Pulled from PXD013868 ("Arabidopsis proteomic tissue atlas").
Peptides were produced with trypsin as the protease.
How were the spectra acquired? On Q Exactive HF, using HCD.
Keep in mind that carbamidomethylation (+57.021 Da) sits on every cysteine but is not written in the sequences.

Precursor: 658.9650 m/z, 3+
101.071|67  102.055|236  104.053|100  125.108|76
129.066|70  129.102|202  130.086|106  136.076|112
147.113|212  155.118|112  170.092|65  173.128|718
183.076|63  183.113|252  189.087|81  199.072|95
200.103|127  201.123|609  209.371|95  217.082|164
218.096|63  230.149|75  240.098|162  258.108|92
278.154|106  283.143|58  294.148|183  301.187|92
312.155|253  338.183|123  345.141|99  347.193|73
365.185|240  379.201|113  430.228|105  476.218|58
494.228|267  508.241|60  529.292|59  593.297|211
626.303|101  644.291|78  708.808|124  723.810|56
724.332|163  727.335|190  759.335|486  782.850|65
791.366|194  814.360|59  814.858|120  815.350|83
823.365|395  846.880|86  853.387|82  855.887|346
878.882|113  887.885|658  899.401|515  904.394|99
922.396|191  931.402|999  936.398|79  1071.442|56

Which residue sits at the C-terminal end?
Lysine, symbol K.

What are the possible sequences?
LSEQTERYDEMVEAM[Oxidation]K
Reliability: 0.99
Competing matches: -

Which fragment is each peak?
ion	m/z
Q immonium	101.071
E immonium	102.055
M immonium	104.053
y1-H2O	129.102
y1-NH3	130.086
Y immonium	136.076
y1	147.113
a2	173.128
b2-H2O	183.113
int SE-CO	189.087
int SE-H2O	199.072
b2	201.123
int SE	217.082
y2-CH4SO	230.149
int EQ-H2O	240.098
int EQ	258.108
y2	294.148
y3-CH4SO	301.187
b3-H2O	312.155
int SEQ	345.141
y3	365.185
y4-CH4SO	430.228
y4-H2O	476.218
y4	494.228
y5	593.297
y10++	644.291
y11++	708.808
y6	724.332
y12-CH4SO++	727.335
y12++	759.335
y13-CH4SO++	791.366
y13-H2O++	814.360
y13-NH3++	814.858
y13++	823.365
y7	853.387
y14-CH4SO++	855.887
y14-H2O++	878.882
y14++	887.885
y15-CH4SO++	899.401
y15-H2O++	922.396
y15++	931.402